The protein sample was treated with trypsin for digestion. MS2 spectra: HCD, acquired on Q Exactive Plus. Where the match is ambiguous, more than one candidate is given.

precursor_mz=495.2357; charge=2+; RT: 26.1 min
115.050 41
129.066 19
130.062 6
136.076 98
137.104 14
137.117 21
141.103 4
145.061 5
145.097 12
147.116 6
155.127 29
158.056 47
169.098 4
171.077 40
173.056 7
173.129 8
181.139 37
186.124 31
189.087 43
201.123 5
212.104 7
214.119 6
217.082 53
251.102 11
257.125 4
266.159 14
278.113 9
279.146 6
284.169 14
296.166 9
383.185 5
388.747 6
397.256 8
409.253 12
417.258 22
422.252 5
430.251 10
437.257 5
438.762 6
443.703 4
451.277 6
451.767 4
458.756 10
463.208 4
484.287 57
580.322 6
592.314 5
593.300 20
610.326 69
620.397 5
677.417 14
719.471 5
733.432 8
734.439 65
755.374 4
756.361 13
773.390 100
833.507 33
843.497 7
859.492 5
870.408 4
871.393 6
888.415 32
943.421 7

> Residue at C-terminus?
The residue is arginine (R).

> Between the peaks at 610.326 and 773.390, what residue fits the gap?
The gap is 163.064, which matches tyrosine (Y), residue mass 163.063.

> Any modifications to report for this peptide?
Yes. To be listed: a heavy SILAC label on R8.

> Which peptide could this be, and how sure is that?
TDYNSLDR[+6.0201]
Assignment confidence: 99%

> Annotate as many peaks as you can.
imm(Y) = 136.076 | internal-SL-CO = 173.129 | y1+ = 181.139 | a2+ = 189.087 | internal-SL = 201.123 | b2+ = 217.082 | internal-YN = 278.113 | y2+ = 296.166 | y3+ = 409.253 | y5-H2O+ = 592.314 | y5-NH3+ = 593.300 | y5+ = 610.326 | y6-H2O+ = 755.374 | y6-NH3+ = 756.361 | y6+ = 773.390 | y7-H2O+ = 870.408 | y7-NH3+ = 871.393 | y7+ = 888.415